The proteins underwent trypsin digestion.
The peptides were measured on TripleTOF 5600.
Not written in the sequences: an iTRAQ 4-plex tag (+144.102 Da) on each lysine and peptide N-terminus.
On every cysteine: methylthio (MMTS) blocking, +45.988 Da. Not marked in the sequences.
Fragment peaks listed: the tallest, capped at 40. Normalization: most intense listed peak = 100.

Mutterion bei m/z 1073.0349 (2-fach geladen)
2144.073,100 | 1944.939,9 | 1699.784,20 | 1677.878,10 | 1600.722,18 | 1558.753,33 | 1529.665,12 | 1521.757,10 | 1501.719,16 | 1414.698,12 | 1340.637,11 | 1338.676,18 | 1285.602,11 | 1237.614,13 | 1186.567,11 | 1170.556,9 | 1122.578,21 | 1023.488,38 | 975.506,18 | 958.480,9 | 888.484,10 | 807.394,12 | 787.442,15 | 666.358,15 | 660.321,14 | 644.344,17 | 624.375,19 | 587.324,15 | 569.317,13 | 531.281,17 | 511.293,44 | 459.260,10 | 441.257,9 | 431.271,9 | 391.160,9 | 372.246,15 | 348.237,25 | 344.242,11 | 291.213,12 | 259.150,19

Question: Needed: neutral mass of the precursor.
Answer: Computed: 2144.055 Da. Method: (m/z − 1.00728) × 2.

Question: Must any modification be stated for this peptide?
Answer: Modifications to report: none.

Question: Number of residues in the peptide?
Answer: Number of residues: 16.

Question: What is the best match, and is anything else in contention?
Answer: NLSQGYTDFSTYIYGK - 0.99

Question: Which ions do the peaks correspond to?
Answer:
m/z 259.150: b1+
m/z 291.213: y1+
m/z 344.242: a2+
m/z 348.237: y2+
m/z 431.271: a3+
m/z 441.257: b3-H2O+
m/z 459.260: b3+
m/z 511.293: y3+
m/z 569.317: b4-H2O+
m/z 587.324: b4+
m/z 624.375: y4+
m/z 644.344: b5+
m/z 787.442: y5+
m/z 807.394: b6+
m/z 888.484: y6+
m/z 958.480: y7-NH3+
m/z 975.506: y7+
m/z 1023.488: b8+
m/z 1122.578: y8+
m/z 1170.556: b9+
m/z 1237.614: y9+
m/z 1338.676: y10+
m/z 1340.637: b11-H2O+
m/z 1501.719: y11+
m/z 1558.753: y12+

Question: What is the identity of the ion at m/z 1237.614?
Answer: The signal at m/z 1237.614 is annotated y9+: the last 9 residues (DFSTYIYGK), charge 1+.

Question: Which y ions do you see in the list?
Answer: y1, y2, y3, y4, y5, y6, y7, y8, y9, y10, y11 and y12.

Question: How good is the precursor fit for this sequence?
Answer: Theory gives m/z 1073.0408; the error is then -5.5 ppm.